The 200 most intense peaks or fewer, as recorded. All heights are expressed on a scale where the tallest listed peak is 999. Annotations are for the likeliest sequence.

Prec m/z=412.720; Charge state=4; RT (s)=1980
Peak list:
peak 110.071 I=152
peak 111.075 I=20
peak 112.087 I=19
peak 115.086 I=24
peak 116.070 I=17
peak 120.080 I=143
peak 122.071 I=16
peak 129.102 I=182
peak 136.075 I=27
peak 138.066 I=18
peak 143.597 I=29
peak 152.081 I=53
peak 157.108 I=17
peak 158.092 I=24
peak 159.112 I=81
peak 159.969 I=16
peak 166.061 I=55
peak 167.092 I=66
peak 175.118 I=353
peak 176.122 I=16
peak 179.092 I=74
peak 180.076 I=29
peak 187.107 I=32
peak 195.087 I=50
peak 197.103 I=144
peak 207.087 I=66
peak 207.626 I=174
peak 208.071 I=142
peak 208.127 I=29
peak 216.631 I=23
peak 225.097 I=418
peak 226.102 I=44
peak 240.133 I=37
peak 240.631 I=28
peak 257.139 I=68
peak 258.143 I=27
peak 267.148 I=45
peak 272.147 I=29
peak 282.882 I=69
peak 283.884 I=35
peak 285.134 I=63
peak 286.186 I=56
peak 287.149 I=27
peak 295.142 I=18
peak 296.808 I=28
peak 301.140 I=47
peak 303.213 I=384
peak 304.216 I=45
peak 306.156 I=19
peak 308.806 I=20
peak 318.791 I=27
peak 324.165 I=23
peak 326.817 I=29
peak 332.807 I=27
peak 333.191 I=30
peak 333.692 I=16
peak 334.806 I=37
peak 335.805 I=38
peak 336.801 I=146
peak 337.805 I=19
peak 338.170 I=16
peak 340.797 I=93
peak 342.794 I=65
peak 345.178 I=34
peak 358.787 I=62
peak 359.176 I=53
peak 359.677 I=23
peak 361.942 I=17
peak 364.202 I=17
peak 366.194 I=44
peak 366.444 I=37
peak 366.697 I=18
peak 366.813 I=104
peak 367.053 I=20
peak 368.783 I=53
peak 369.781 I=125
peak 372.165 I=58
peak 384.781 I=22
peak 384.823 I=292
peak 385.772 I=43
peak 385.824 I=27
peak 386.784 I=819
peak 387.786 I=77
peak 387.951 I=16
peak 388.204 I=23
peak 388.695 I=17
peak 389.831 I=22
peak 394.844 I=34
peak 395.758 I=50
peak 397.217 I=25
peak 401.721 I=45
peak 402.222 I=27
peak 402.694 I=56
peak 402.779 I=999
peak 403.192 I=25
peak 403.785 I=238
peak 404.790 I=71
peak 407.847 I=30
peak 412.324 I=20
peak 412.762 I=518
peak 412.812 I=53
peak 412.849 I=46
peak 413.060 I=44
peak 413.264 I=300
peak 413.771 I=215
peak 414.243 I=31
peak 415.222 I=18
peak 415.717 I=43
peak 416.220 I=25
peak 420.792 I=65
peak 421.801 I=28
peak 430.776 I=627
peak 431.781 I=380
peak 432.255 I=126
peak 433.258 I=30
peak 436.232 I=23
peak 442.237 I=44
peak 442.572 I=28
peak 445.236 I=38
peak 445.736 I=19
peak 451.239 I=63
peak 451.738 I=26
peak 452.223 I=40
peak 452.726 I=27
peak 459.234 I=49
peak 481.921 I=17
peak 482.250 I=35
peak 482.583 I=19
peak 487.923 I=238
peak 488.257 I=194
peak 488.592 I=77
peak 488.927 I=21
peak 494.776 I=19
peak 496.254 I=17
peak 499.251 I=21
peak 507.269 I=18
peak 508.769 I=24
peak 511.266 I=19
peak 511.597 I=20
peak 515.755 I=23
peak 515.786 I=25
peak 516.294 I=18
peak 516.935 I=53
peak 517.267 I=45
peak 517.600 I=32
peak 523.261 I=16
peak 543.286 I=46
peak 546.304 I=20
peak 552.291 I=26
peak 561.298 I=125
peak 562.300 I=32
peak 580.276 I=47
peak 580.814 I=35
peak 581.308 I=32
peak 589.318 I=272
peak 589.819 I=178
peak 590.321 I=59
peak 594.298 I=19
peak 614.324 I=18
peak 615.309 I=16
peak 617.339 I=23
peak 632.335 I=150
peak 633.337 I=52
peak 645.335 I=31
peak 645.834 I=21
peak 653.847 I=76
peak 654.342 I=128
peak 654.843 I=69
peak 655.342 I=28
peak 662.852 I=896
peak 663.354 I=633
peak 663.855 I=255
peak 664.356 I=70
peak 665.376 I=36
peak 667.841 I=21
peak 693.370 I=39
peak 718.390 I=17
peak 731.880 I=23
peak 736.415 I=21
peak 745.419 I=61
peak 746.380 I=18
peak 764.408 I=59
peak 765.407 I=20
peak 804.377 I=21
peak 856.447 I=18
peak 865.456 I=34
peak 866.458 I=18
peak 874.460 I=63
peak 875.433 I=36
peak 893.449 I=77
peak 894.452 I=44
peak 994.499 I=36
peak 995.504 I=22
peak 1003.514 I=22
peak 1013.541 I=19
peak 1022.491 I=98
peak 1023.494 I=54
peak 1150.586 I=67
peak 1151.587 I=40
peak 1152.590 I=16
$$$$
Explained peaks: [(110.071, "immonium H"), (111.075, "immonium H isotope"), (112.087, "immonium R-NH3"), (120.080, "immonium F"), (143.597, "y2-NH3^2"), (157.108, "y1-H2O"), (158.092, "y1-NH3"), (159.112, "a2"), (175.118, "y1"), (176.122, "y1 isotope"), (187.107, "b2"), (207.626, "y3-H2O^2"), (208.127, "y3-H2O^2 isotope"), (216.631, "y3^2"), (272.147, "y4-H2O^2"), (286.186, "y2-NH3"), (303.213, "y2"), (304.216, "y2 isotope"), (306.156, "b3-H2O"), (324.165, "b3"), (366.194, "y11^4"), (366.444, "y11^4 isotope"), (366.697, "y11^4 2nd isotope"), (372.165, "internal-SHF"), (387.951, "y12^4"), (388.204, "y12^4 isotope"), (414.243, "y3-H2O"), (432.255, "y3"), (433.258, "y3 isotope"), (442.237, "y10^3"), (442.572, "y10^3 isotope"), (452.223, "b7^2"), (452.726, "b7^2 isotope"), (487.923, "y11^3"), (488.257, "y11^3 isotope"), (488.592, "y11^3 2nd isotope"), (488.927, "y11^3 3rd isotope"), (507.269, "y8-NH3^2"), (508.769, "b8^2"), (515.786, "y8^2"), (516.935, "y12^3"), (517.267, "y12^3 isotope"), (517.600, "y12^3 2nd isotope"), (543.286, "y4-H2O"), (546.304, "internal-FREL"), (561.298, "y4"), (562.300, "y4 isotope"), (589.318, "y9^2"), (589.819, "y9^2 isotope"), (590.321, "y9^2 2nd isotope"), (614.324, "y5-H2O"), (615.309, "y5-NH3"), (632.335, "y5"), (633.337, "y5 isotope"), (653.847, "y10-H2O^2"), (654.342, "y10-NH3^2"), (654.843, "y10-NH3^2 isotope"), (655.342, "y10-NH3^2 2nd isotope"), (662.852, "y10^2"), (663.354, "y10^2 isotope"), (663.855, "y10^2 2nd isotope"), (664.356, "y10^2 3rd isotope"), (745.419, "y6"), (856.447, "y7-H2O"), (874.460, "y7"), (1013.541, "y8-NH3")]
Interpretation: VSHFFRELAEEKR
Est. probability: 0.99
Mods: none
Chemical formula: C74H114N22O21
Explained intensity: 39%
Backbone bonds with an ion: 12 of 12
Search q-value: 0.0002
Species: Homo sapiens
Neutral mass: 1646.851 Da
Order not shown by the fragments: none

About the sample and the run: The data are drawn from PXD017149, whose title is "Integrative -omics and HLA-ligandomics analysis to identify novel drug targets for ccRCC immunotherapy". Taxon: Homo sapiens. The sample: material: tumor tissue; clinical group: clear cell renal cell carcinoma; extract: HLA class II peptides (Tü39 and L243 immunoprecipitation). A protease was not used on the sample before the peptides were measured. Measured on LTQ Orbitrap (HCD).